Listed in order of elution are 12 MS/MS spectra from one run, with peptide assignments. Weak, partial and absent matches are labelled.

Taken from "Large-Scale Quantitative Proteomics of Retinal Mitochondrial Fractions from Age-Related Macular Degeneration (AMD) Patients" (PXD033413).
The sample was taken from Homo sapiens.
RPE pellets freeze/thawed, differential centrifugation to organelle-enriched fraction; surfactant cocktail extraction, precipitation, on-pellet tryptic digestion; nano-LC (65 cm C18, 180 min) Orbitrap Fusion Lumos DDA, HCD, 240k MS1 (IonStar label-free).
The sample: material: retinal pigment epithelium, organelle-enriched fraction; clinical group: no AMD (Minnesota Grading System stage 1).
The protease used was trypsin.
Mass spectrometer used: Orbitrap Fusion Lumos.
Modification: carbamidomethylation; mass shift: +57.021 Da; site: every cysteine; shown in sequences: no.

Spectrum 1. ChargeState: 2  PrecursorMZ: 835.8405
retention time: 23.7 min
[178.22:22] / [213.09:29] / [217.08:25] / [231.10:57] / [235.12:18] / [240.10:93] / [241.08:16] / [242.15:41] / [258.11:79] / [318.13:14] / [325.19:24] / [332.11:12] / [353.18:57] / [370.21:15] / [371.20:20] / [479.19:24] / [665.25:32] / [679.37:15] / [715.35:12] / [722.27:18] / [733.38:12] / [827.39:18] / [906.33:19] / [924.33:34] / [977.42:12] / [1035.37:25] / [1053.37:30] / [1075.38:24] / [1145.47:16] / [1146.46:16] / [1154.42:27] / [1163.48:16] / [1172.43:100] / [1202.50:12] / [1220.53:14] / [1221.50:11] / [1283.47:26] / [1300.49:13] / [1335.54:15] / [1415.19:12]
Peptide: no peptide assigned

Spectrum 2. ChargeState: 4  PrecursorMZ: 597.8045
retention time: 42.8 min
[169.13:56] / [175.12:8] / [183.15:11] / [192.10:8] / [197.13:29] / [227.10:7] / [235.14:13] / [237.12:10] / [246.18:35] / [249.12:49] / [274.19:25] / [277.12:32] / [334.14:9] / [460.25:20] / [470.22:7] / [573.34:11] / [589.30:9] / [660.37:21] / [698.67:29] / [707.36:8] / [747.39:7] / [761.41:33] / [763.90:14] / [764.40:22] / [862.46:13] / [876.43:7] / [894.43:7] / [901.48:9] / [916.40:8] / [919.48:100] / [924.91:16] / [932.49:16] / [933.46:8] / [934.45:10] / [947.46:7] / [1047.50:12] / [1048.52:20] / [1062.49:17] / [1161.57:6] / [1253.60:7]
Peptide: unknown

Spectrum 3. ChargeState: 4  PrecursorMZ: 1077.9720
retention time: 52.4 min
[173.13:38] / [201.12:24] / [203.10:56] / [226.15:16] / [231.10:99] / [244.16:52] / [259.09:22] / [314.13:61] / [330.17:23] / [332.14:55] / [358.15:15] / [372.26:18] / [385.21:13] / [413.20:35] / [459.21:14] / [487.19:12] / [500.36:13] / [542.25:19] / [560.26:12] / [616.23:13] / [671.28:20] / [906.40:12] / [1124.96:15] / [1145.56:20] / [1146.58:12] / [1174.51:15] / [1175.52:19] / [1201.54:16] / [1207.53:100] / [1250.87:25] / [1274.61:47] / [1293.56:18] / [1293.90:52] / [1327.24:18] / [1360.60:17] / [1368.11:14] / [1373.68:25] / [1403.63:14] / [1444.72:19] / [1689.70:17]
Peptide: unassigned

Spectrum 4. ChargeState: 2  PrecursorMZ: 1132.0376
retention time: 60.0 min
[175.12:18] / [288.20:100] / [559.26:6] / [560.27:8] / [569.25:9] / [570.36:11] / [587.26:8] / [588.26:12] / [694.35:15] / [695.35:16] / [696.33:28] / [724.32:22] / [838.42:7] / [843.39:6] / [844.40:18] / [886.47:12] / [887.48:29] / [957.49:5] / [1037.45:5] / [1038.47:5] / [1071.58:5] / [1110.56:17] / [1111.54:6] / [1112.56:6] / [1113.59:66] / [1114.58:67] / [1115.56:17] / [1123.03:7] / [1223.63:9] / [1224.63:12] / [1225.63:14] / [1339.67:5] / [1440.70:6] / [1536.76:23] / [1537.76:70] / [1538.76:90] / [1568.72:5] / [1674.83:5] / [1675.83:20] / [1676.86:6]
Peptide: unidentified

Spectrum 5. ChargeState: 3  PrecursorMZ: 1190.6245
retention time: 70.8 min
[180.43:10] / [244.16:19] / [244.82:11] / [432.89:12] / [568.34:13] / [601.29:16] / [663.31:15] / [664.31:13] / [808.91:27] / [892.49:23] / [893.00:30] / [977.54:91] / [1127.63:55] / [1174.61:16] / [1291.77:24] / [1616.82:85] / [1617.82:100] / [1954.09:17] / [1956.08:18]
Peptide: not identified

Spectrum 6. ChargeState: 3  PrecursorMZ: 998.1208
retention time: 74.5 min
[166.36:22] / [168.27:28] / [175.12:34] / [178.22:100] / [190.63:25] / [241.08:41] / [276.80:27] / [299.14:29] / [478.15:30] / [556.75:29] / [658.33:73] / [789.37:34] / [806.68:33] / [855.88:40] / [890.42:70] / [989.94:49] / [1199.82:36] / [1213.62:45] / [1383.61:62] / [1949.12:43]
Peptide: no reliable match

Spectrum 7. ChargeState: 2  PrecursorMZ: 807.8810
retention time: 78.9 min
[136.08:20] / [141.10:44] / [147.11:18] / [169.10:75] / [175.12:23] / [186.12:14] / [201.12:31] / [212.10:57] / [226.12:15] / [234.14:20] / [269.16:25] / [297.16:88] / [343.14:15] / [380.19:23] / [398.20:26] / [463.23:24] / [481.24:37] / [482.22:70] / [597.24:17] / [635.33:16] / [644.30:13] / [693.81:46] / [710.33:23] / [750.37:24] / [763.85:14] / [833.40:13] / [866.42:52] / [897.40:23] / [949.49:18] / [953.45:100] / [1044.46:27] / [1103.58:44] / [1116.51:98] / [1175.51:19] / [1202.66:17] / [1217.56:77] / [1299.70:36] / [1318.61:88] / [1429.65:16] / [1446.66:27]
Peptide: unknown

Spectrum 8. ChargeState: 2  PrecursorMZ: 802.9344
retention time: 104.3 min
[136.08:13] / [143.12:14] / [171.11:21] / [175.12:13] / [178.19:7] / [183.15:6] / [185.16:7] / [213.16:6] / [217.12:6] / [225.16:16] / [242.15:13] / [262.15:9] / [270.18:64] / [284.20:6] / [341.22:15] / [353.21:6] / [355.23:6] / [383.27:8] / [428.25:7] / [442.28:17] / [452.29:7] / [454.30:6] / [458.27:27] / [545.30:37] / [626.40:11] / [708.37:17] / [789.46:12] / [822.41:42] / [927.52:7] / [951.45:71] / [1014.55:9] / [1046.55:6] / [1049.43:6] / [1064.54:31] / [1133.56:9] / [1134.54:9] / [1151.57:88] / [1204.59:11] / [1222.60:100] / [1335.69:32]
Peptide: unknown

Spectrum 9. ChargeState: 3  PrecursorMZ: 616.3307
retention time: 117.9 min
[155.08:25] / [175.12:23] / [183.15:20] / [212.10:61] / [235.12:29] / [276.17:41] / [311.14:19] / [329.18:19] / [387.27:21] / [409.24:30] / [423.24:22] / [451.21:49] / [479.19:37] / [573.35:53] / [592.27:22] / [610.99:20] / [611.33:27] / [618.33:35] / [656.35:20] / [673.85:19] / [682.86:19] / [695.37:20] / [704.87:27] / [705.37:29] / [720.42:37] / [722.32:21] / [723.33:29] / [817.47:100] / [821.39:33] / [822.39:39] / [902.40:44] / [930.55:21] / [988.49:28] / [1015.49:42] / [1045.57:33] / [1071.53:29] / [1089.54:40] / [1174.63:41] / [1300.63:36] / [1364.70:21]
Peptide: no reliable match

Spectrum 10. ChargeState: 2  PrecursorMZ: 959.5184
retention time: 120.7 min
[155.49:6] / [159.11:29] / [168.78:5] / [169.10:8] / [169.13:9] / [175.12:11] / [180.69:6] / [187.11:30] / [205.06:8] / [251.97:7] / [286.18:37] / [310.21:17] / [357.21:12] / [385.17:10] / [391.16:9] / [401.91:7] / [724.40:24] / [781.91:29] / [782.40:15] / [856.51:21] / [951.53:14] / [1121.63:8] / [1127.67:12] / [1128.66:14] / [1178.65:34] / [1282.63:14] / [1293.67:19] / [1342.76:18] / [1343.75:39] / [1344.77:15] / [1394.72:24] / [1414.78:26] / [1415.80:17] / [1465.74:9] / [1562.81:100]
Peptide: unassigned
Part of the spectrum fits: SVVAPATDGGLNLTSTFLR, charge 2, m/z 960.01; its peaks: 175.12 (y1); 187.11 (b2); 286.18 (b3); 357.21 (b4); 724.40 (y6); 951.53 (y8); 1121.63 (y10); 1178.65 (y11); 1293.67 (y12); 1394.72 (y13); 1562.81 (y15)

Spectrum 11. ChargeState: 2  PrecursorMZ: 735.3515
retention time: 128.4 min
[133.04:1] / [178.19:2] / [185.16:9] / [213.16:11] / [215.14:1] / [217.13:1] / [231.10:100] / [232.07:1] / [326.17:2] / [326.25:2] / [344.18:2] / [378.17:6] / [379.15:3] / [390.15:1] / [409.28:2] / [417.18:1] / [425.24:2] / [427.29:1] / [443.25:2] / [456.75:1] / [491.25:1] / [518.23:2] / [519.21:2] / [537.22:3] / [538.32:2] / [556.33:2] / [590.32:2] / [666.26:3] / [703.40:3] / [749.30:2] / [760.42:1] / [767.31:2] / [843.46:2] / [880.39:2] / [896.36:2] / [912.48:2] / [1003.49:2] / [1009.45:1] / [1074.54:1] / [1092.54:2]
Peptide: not identified

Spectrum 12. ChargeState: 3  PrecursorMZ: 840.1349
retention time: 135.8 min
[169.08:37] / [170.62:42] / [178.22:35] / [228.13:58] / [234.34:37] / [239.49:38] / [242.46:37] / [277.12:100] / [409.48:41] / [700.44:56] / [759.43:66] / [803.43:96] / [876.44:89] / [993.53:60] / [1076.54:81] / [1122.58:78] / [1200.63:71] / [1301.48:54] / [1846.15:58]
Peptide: no peptide assigned